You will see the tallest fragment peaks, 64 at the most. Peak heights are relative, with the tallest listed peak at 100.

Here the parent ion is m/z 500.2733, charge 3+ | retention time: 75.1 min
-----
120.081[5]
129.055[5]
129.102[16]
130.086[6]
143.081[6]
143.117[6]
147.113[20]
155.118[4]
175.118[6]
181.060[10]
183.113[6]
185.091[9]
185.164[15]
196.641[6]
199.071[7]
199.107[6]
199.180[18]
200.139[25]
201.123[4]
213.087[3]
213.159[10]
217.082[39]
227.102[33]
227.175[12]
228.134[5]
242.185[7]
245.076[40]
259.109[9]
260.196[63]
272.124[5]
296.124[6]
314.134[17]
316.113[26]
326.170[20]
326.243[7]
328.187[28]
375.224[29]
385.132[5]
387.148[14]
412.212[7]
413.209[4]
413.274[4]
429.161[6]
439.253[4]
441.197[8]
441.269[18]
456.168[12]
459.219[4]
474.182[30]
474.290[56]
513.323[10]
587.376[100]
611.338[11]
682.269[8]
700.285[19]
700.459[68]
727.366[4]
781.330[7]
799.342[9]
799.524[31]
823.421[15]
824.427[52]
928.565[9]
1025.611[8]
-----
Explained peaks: y1-H2O (129.102) | y1-NH3 (130.086) | AA internal (143.081) | y1 (147.113) | SP internal (185.091) | VI-CO internal (185.164) | PE-CO internal (199.107) | II-CO internal (199.180) | VI internal (213.159) | a2 (217.082) | PE internal (227.102) | II internal (227.175) | y2-H2O (242.185) | b2 (245.076) | y2 (260.196) | EAA internal (272.124) | SPE-H2O internal (296.124) | SPE internal (314.134) | b3 (316.113) | PEV internal (326.170) | VII internal (326.243) | IVD internal (328.187) | y3 (375.224) | b4 (387.148) | PEVI internal (439.253) | IIVD internal (441.269) | b5-H2O (456.168) | b5 (474.182) | y4 (474.290) | y9++ (513.323) | y5 (587.376) | b7-H2O (682.269) | b7 (700.285) | y6 (700.459) | b8-H2O (781.330) | b8 (799.342) | y7 (799.524) | y8 (928.565) | y9 (1025.611)
Hits:
1. DEAASPEVIIVDLK [99%]
Modified residues: none | Formula: C66H111N15O24 | Monoisotopic mass: 1497.7926 Da | Matched intensity: 79% | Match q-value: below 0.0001 | Taxon: Sordaria macrospora | Observed mass: 1497.798 Da | Order taken from the database: D1-E2

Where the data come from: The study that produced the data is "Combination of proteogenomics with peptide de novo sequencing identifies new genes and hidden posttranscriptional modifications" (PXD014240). Organism of origin: Sordaria macrospora. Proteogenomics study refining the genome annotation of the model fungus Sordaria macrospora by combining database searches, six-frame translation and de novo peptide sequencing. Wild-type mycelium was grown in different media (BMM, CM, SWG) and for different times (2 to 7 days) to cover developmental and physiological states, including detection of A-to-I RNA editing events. Conditions of this sample: strain: R19027 (wild type); genotype: wild type; genome: PRJNA391581; material: mycelium; time: 7 days; medium: BMM liquid medium; method: trypsin digestion, pH 8. Proteolytic enzyme: trypsin.